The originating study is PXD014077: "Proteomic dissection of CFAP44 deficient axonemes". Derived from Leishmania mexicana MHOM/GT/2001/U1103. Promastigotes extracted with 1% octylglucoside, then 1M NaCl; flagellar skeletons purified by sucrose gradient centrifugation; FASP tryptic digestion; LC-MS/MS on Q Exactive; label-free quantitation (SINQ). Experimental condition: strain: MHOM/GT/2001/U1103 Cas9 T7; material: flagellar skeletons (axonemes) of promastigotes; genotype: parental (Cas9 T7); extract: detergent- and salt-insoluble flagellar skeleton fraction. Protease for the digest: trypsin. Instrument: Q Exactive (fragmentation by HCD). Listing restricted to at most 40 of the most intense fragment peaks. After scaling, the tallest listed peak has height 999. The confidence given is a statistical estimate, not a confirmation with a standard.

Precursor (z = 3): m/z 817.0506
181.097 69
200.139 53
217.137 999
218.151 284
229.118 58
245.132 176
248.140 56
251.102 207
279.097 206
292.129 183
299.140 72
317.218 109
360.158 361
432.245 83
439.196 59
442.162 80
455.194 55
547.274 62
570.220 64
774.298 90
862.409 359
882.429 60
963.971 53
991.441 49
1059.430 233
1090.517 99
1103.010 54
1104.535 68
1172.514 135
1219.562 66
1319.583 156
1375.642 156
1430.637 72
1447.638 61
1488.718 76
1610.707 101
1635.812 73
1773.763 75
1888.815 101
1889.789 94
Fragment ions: y2-18 at 200.139, a2 at 217.137, y2 at 218.151, internal-ID at 229.118, b2 at 245.132, internal-DY-28 at 251.102, internal-DY at 279.097, internal-YQ at 292.129, y3 at 317.218, b3 at 360.158, y4 at 432.245, internal-YQF at 439.196, internal-DYY at 442.162, internal-YYQ at 455.194, y5 at 547.274, internal-DYYQ at 570.220, y16^2 at 882.429, y17^2 at 963.971, y10 at 1090.517, y19^2 at 1103.010, y13 at 1375.642, y14 at 1488.718, y15 at 1635.812
Peptide: MIDYYQFLGLDRQSGDDDVAK, 0.99
PTMs: none
Molecular formula: C107H161N27O37S
Monoisotopic mass: 2448.1267 Da
Precursor error: +1.3 ppm
Matched intensity: 66%
Cleavages seen: 12 of 20
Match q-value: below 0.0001
Observed mass: 2448.130 Da
Stretches of unproven order: M1-I2, G9-D11, R12-D16, A20-K21